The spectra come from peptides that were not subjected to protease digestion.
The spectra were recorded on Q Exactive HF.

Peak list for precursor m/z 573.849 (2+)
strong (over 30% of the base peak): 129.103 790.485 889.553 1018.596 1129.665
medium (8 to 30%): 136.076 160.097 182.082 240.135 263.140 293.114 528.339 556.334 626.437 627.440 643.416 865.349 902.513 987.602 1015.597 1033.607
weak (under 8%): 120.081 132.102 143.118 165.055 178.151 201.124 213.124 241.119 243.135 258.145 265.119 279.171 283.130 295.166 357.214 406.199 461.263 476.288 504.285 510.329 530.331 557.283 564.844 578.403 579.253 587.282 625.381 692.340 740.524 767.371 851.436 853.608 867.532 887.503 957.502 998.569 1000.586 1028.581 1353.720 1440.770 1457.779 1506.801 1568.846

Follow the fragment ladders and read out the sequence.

Neutral mass 1145.683 Da (precursor m/z 573.849, 2+).

y ions, from the C-terminus, starting at water plus a proton (19.018):
y1 132.102: +113.084 = L/I
y(n) 530.331: +398.229 = a gap, left open
y(n) 643.416: +113.085 = L/I
y(n) 790.485: +147.069 = F
y(n) 889.553: +99.068 = V
y(n) 1018.596: +129.043 = E
Gap between the last y ion and the whole peptide (MH+): 128.09 = K

The b series goes from the N-terminus, and its starting value is a proton (1.007):
b2 258.145: +257.138 = a gap that may be E + K, or R + T (this step gives no order)
b3 357.214: +99.069 = V
b4 504.285: +147.071 = F
b(n) 902.513: +398.228 = a gap, left open
b(n) 1015.597: +113.084 = L/I
Remaining mass between the last b ion and MH+ - H2O: 113.08 = L/I

b 902.513 plus y 530.331 differs from the neutral mass plus two protons by 285.15 = a gap that may be E + R, or V + W (this step gives no order)

Result: KEVFL(285.15 Da)LL, incomplete where a mass is shown. Each L may be isoleucine.

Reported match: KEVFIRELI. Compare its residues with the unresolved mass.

285.15 Da is RE, whose residues add up to 285.144.
Peptide mass: 1145.681 Da (calculated).

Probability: 99%
Labelled peaks:
immonium F 120.081
y1+ 132.102
b2-H2O+ 240.135
b2-NH3+ 241.119
internal EL 243.135
b2+ 258.145
b3+ 357.214
a4+ 476.288
b4+ 504.285
y4+ 530.331
parent-H2O++ 564.844
y5+ 643.416
y6+ 790.485
y7+ 889.553
b7+ 902.513
a8+ 987.602
b8-NH3+ 998.569
y8-H2O+ 1000.586
b8+ 1015.597
y8+ 1018.596